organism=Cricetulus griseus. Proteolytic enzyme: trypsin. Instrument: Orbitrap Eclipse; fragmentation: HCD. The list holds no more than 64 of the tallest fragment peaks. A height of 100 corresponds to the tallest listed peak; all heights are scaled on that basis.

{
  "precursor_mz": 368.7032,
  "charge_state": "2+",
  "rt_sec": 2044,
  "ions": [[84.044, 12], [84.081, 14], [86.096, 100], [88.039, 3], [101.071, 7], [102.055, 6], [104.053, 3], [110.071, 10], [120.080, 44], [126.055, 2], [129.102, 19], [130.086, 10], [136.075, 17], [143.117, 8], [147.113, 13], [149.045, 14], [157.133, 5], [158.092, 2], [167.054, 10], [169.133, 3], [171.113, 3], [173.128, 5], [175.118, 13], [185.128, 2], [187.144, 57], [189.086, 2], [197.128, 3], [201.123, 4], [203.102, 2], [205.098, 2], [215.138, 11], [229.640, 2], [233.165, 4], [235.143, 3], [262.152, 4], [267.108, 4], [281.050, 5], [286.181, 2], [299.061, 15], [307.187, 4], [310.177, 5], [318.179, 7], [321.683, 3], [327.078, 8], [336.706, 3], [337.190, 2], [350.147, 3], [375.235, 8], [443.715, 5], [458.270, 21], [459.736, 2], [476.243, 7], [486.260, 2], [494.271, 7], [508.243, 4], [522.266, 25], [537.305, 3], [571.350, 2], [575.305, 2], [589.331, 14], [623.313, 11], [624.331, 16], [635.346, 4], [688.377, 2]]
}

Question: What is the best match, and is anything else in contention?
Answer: LFGTGGGK - 95%

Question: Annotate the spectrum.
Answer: 84.081 is imm. K-NH3, 86.096 is imm. L/I, 120.080 is imm. F, 129.102 is y1-H2O, 130.086 is y1-NH3, 147.113 is y1, 233.165 is a2, 318.179 is b3, 476.243 is b5, 623.313 is y7